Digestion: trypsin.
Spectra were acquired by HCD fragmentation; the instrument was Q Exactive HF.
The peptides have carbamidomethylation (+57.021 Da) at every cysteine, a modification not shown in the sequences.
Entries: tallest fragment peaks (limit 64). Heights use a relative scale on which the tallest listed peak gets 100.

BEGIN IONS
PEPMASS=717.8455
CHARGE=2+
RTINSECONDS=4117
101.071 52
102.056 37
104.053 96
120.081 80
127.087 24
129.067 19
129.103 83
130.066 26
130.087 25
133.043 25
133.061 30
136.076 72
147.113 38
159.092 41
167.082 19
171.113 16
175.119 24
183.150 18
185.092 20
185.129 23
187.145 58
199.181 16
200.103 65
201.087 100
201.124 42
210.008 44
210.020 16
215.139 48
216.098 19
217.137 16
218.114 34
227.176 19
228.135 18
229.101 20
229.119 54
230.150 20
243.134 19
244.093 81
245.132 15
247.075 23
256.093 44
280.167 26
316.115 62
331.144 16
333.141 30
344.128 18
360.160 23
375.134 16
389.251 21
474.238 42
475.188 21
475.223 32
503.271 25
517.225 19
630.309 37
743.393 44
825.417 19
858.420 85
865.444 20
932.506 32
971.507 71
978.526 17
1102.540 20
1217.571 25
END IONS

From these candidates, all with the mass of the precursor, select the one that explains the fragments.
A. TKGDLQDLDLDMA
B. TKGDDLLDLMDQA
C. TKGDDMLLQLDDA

TKGDDLLDLMDQA, labeled B.

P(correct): 0.99
Interpreted peaks:
101.071  immonium Q
104.053  immonium M
200.103  y2-H2O
201.087  y2-NH3
218.114  y2
230.150  b2
316.115  y3-NH3
333.141  y3
360.160  internal DLM
375.134  internal MDQ
475.188  internal DLMD
517.225  b5
630.309  b6
743.393  b7
858.420  b8
971.507  b9
1102.540  b10
1217.571  b11